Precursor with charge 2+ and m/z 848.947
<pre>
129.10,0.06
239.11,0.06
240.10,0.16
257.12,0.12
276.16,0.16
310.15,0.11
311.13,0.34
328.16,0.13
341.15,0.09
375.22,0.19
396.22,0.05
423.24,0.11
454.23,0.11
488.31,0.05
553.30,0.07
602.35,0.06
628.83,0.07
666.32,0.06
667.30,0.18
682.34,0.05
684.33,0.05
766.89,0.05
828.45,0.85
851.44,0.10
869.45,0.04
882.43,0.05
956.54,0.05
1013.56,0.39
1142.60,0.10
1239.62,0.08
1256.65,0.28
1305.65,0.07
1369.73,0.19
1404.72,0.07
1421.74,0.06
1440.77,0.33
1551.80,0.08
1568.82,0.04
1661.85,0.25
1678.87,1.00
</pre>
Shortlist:
- QQALNEGKPENIVEK - confident, 99%
Molecular formula: C72H121N21O26
Theoretical neutral mass: 1695.8792 Da
Matched intensity: 79%
Protein's organism: Staphylococcus aureus
Assignments:
<pre>
129.10,0.06 [y1-18]
239.11,0.06 [b2-18]
240.10,0.16 [b2-17]
257.12,0.12 [b2]
276.16,0.16 [y2]
310.15,0.11 [b3-18]
311.13,0.34 [b3-17]
328.16,0.13 [b3]
341.15,0.09 [PEN internal]
375.22,0.19 [y3]
396.22,0.05 [unassigned]
423.24,0.11 [b4-18]
454.23,0.11 [PENI internal]
488.31,0.05 [y4]
553.30,0.07 [PENIV internal]
602.35,0.06 [y5]
628.83,0.07 [y11^2]
666.32,0.06 [b6-18]
667.30,0.18 [b6-17]
682.34,0.05 [PENIVE internal]
684.33,0.05 [b6]
766.89,0.05 [b14-18^2]
828.45,0.85 [y7]
851.44,0.10 [b8-18]
869.45,0.04 [b8]
882.43,0.05 [unassigned]
956.54,0.05 [y8]
1013.56,0.39 [y9]
1142.60,0.10 [y10]
1239.62,0.08 [y11-17]
1256.65,0.28 [y11]
1305.65,0.07 [b12-17]
1369.73,0.19 [y12]
1404.72,0.07 [b13-17]
1421.74,0.06 [b13]
1440.77,0.33 [y13]
1551.80,0.08 [y14-17]
1568.82,0.04 [y14]
1661.85,0.25 [unassigned]
1678.87,1.00 [unassigned]
</pre>

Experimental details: The sample analysed here came from Staphylococcus aureus. Conditions of this sample: extract: insoluble protein fraction, trypsin digest. Enzyme used for proteolysis: trypsin. The instrument used was Q Exactive.